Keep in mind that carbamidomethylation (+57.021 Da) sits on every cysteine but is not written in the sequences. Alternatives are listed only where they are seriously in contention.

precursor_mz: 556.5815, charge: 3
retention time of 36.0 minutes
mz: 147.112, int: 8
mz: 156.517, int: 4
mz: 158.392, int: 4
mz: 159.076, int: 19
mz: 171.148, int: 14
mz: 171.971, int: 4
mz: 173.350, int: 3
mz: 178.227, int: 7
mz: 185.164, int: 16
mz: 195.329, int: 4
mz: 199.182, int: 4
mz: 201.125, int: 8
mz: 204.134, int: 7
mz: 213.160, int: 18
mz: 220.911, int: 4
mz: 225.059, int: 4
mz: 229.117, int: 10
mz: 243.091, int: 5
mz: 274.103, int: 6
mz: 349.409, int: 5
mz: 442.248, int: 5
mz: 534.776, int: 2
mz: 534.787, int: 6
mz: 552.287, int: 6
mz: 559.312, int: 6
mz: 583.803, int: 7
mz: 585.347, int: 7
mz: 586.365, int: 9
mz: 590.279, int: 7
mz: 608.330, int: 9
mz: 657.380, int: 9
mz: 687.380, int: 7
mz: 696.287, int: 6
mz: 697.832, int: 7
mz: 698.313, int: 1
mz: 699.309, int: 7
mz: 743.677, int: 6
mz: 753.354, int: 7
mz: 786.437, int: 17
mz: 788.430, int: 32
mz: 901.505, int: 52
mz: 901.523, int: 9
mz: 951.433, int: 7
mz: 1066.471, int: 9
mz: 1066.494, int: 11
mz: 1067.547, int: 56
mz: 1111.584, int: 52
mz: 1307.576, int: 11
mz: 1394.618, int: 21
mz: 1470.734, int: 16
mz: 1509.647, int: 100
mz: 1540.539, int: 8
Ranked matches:
  SADSQLDDHFSNFGK, probability 0.99
PTMs: none
Elemental formula: C71H102N20O27
Calculated mass: 1666.7223 Da
Mass error: +0.2 ppm
Cleavages seen: 9 of 14
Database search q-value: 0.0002
Organism: Drosophila melanogaster
Fragment matches:
1509.65 y13
1394.62 y12
159.08 b2
1307.58 y11
1066.47 y9
147.11 y1
590.28 y10++
204.13 y2
697.83 y12++
951.43 y8
552.29 y5
274.10 b3

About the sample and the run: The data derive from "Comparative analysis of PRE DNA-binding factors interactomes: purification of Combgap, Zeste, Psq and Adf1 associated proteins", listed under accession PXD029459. The biological material was derived from Drosophila melanogaster. Sample details: strain: S2 cells; material: nuclear extract; extract: immunoprecipitation eluate. enzyme=trypsin. The data come from Orbitrap Fusion Lumos.